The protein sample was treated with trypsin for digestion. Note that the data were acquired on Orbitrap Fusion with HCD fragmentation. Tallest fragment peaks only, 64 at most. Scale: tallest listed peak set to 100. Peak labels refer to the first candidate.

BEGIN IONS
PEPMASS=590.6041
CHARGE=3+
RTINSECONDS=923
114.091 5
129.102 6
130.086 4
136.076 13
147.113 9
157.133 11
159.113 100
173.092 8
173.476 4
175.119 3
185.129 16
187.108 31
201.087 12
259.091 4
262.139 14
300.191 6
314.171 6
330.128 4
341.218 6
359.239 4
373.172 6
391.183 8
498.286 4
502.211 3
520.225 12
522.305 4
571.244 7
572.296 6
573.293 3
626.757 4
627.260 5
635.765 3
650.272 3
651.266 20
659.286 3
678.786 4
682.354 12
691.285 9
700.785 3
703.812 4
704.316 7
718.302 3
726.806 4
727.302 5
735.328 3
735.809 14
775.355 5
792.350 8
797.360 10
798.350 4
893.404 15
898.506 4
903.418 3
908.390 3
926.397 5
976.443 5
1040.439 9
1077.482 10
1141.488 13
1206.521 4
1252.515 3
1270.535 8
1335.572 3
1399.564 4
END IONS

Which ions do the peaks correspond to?
147.113 y1, 262.139 y2, 391.183 y3, 520.225 y4, 651.266 y5, 893.404 y6, 1040.439 y7, 1141.488 y8, 571.244 y8²⁺, 1270.535 y9, 635.765 y9²⁺, 1399.564 y10, 735.809 y11²⁺, 792.350 y12²⁺, 187.108 b2, 300.191 b3, 129.102 y1-H2O, 130.086 y1-NH3, 373.172 y3-H2O, 502.211 y4-H2O, 976.443 y7-CH4SO, 1077.482 y8-CH4SO, 1252.515 y9-H2O, 626.757 y9-H2O²⁺, 627.260 y9-NH3²⁺, 1335.572 y10-CH4SO, 691.285 y10-H2O²⁺, 703.812 y11-CH4SO²⁺, 726.806 y11-H2O²⁺, 727.302 y11-NH3²⁺, 159.113 a2, 157.133 int(IA-CO), 173.092 int(AE-CO), 185.129 int(IA), 201.087 int(AE), 259.091 int(EE), 314.171 int(IAE), 330.128 int(AEE), 704.316 y11-CH4SO²⁺ 13C

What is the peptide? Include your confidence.
SVIAEETM(ox)K(gg)MEEDK
Reliability: almost certain

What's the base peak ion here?
Assignment for m/z 159.113: a2, i.e. the first 2 residues (SV), charge 1+, minus CO.